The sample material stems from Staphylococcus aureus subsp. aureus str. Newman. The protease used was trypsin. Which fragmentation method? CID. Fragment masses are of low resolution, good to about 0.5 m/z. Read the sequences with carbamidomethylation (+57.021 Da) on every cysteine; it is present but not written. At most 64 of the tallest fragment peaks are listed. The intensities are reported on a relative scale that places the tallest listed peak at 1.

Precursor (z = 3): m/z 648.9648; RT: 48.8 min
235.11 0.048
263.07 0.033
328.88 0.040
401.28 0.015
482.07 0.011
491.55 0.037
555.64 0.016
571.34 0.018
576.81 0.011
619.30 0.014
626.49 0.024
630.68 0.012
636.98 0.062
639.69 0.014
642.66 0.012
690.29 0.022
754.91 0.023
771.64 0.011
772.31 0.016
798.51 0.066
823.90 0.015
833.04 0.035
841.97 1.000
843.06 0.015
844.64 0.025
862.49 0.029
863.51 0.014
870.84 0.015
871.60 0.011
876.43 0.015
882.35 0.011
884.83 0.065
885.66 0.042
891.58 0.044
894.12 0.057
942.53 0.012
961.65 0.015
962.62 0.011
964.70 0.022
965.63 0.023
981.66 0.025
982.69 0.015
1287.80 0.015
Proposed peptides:
* YVSSEQVSEEEINHER[+10.0083]: 0.90
Mods: a heavy SILAC label on R16; Formula: C74[13C]6H123N19[15N]4O33; Calculated monoisotopic mass: 1943.8736 Da; Precursor error: -0.5 ppm; Bonds covered: 6 of 15; Source protein: Elongation factor Ts (tsf, A6QGF7); Order not shown by the fragments: V7-R16
Labelled peaks:
- 626.49: y10++
- 690.29: y11++
- 754.91: y12++
- 798.51: y13++
- 841.97: y14++
- 891.58: y15++
- 263.07: b2+
- 833.04: y14-H2O++
- 862.49: b8-H2O+
- 235.11: a2+
- 863.51: b8-H2O+ isotope